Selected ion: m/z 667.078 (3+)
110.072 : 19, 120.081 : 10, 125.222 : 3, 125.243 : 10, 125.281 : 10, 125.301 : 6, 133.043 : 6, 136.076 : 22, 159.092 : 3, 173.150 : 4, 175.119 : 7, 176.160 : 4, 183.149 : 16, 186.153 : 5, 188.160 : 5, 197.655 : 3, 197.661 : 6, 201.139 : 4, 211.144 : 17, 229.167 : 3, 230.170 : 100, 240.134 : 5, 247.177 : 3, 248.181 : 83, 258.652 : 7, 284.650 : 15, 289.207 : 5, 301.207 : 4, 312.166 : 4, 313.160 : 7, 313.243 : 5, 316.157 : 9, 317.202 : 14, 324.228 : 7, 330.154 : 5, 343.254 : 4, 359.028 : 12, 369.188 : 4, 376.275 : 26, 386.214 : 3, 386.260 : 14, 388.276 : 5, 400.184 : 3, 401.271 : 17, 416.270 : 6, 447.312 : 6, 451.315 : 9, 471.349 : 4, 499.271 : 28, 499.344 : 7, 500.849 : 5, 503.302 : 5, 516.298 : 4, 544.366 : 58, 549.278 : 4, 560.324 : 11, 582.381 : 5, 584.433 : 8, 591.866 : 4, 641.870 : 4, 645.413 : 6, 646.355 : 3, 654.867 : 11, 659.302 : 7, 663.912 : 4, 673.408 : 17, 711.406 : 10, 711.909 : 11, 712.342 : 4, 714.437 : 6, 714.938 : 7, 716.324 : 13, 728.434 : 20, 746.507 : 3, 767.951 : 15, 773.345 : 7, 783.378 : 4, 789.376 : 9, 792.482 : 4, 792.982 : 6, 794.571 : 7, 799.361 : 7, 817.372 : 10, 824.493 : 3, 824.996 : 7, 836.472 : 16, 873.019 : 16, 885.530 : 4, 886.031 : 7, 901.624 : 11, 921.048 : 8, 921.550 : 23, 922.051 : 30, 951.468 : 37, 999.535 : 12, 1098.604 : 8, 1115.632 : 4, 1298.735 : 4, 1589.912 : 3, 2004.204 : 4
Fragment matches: 376.275 y1; 447.312 y2; 544.366 y3; 901.624 y4; 451.315 y4++; 500.849 y5++; 582.381 y6++; 663.912 y7++; 792.482 y10++; 317.202 b1; 416.270 b2; 503.302 b3; 560.324 b4; 673.408 b5; 836.472 b6; 999.535 b7; 1098.604 b8; 728.434 b9++; 767.951 b10-H2O++; 289.207 a1; 388.276 a2; 645.413 a5; 136.076 imm(Y); 230.170 cleaved tag; 792.982 y10++ isotope
Match: [TMT6plex]-SVSGLYYVK[TMT6plex]PAK[TMT6plex] - 99%
Modified residues: a TMT 6/10/11-plex tag on the N-terminus, a TMT 6/10/11-plex tag on K9 and a TMT 6/10/11-plex tag on K12
Molecular formula: C86[13C]12H158N17[15N]3O23
Matched intensity: 37%
Bond coverage: 11 of 11
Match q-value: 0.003
Termini: one end was not made by the enzyme
Order not fixed by the main ion series: none

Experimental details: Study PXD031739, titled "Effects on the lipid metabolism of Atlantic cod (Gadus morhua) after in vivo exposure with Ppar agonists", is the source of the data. Taxonomy: Gadus morhua. Conditions of this sample: material: liver. Proteolysis was carried out with trypsin. Mass spectrometer Q Exactive, fragmentation HCD.